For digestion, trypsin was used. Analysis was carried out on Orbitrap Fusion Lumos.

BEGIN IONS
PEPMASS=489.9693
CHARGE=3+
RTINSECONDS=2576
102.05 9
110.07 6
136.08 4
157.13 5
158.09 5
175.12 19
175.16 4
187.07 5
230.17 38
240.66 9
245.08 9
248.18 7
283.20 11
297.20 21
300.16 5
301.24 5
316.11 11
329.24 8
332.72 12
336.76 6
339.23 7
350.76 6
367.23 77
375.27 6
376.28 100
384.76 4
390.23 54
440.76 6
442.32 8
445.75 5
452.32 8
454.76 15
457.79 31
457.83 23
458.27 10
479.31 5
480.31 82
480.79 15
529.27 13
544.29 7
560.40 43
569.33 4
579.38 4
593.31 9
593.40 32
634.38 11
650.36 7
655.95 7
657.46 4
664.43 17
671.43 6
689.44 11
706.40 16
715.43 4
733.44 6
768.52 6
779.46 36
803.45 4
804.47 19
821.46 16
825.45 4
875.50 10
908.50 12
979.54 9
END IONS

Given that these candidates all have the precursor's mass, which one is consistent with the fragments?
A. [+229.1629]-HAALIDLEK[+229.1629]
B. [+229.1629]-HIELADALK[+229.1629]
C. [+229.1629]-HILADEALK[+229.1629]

Choice C, [+229.1629]-HILADEALK[+229.1629]. Matched ions (b and y): 3 for A, 8 for B and 17 for C.

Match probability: 99%
Annotated peaks: 376.28: y1; 480.31: b2; 367.23: b1; 390.23: b5^2; 560.40: y3; 230.17: cleaved tag; 779.46: b5; 593.40: b3; 297.20: b3^2; 804.47: y5; 664.43: b4; 454.76: b6^2; 908.50: b6; 332.72: b4^2; 689.44: y4; 316.11: internal-ADE; 875.50: y6; 245.08: internal-DE; 979.54: b7; 102.05: imm E; 240.66: b2^2; 452.32: a2; 339.23: a1; 671.43: y4-H2O; 110.07: imm H; 445.75: b6-H2O^2; 187.07: internal-AD; 300.16: internal-LAD